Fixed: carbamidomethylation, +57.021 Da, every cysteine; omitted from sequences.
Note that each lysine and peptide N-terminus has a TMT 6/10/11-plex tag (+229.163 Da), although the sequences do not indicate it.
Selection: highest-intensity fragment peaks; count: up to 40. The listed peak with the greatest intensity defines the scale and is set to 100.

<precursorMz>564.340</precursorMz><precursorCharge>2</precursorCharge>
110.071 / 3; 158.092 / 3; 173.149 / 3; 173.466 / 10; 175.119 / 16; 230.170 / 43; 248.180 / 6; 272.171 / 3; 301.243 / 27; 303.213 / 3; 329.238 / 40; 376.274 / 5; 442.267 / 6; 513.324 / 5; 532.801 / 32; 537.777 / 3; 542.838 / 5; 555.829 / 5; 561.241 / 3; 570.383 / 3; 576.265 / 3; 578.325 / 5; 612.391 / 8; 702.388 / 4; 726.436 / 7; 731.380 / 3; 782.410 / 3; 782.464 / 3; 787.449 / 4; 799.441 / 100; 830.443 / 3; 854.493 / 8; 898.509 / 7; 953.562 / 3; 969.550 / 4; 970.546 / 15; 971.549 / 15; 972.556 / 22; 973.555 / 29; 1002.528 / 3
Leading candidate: VPSVNQVR (99%)
Mods: only the fixed ones | Chemical formula: C46[13C]4H87N14[15N]O14 | Explained intensity: 58% | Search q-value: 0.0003 | Protein match: Citrate synthase (CTHT_0010810, G0S0Q0) | Position in protein: 131-138 | Order not fixed by the main ion series: none
Peak labels:
- 175.119: y1
- 702.388: y6
- 799.441: y7
- 329.238: b1
- 513.324: b3
- 612.391: b4
- 726.436: b5
- 854.493: b6
- 953.562: b7
- 158.092: y1-NH3
- 782.410: y7-NH3
- 301.243: a1
- 555.829: precursor-NH3²⁺
- 230.170: intact tag

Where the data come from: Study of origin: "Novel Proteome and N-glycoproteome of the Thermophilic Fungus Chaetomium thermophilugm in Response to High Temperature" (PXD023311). The biological material was derived from Thermochaetoides thermophila. Experimental condition: strain: CGMCC 3.17990; material: mycelium; medium: CCM medium; time: 3 days growth; temperature: 30, 50 and 55 °C mixed in one TMT set; fraction: 4. Digestion protease: trypsin. Setup: Q Exactive Plus, HCD.